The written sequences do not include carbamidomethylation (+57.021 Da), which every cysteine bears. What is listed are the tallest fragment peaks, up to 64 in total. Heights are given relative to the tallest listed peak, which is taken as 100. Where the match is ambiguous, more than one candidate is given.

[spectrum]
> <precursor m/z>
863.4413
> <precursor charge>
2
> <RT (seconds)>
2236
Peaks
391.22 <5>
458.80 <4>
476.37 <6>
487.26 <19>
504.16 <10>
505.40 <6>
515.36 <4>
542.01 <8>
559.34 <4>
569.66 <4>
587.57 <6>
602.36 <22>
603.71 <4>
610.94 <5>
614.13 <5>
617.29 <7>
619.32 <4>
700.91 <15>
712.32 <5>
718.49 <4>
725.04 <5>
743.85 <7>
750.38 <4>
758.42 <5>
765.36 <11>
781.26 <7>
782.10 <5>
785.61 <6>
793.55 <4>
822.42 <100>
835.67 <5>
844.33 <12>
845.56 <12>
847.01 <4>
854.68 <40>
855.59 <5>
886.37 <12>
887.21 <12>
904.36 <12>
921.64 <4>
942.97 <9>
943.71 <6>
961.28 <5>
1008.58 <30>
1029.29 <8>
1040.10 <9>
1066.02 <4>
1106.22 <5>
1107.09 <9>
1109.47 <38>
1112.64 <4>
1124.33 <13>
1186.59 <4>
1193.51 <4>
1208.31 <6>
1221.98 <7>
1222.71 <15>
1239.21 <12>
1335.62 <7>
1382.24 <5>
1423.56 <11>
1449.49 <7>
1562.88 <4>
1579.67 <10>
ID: FENIITSVGYDPSGVK [99%]
Precursor error: +3.4 ppm
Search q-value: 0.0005
Protein's organism: Anaerotignum neopropionicum
Observed mass: 1724.868 Da
Interpreted peaks:
391.22	b3
487.26	y5
504.16	b4
602.36	y6
617.29	b5
718.49	b6
765.36	y7
822.42	y8
854.68	parent-H2O²⁺
886.37	b8-H2O
904.36	b8
961.28	b9
1008.58	y10
1109.47	y11
1124.33	b10
1222.71	y12
1335.62	y13
1423.56	b13
1579.67	b15

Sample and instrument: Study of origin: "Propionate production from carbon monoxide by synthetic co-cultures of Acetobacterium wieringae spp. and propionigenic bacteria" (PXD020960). Organisms in this study: Acetobacterium wieringae and Anaerotignum neopropionicum DSM 3847. Experimental condition: strain: Acetobacterium wieringae strain JM + Anaerotignum neopropionicum DSM 3847; material: cell pellet; treatment: carbon monoxide with 20 mM acetate; medium: basal medium with 1 mM formate, 0.1 g/L yeast extract, 20 mM acetate, CO/N2/CO2 (50:30:20) headspace; time: day 15; extract: SDS lysate, in-gel trypsin digest; fraction: gel slice 3. The protease here was trypsin. Tandem mass spectra were obtained on LTQ Orbitrap by means of CID fragmentation. Fragment masses are of low resolution, good to about 0.5 m/z.